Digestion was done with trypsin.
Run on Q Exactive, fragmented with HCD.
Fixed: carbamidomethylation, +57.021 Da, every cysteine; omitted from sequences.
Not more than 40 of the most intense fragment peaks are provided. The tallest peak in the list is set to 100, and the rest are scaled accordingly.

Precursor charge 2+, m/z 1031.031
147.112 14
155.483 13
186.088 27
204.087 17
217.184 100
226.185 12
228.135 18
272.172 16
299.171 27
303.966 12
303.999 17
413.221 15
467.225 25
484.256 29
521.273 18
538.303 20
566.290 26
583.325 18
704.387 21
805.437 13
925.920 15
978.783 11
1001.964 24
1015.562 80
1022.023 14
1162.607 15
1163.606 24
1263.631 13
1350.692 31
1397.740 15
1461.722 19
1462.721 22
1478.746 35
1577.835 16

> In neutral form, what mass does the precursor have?
The m/z less the proton mass (1.00728), all multiplied by 2, is 2060.047 Da.

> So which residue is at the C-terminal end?
Lysine [K].

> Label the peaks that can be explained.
{"147.112": "y1+", "704.387": "y6+", "805.437": "y7+", "1015.562": "y9+", "1162.607": "y10+", "1263.631": "y11+", "1350.692": "y12+", "1478.746": "y13+", "1577.835": "y14+", "186.088": "b2+", "299.171": "b3+", "413.221": "b4+", "484.256": "b5+", "583.325": "b6+", "1461.722": "y13-NH3+", "467.225": "b5-NH3+", "566.290": "b6-NH3+", "1022.023": "p-H2O++", "228.135": "internal NL", "1462.721": "y13-NH3+ isotope"}

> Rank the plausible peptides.
1) ANLNAVQSTM[Oxidation]PLTSEEVLK	almost certain, 99%

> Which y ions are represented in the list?
y1, y6, y7, y9, y10, y11, y12, y13 and y14.

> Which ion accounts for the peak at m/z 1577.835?
At m/z 1577.835: y14+, corresponding to the last 14 residues (VQSTMPLTSEEVLK), charge 1+.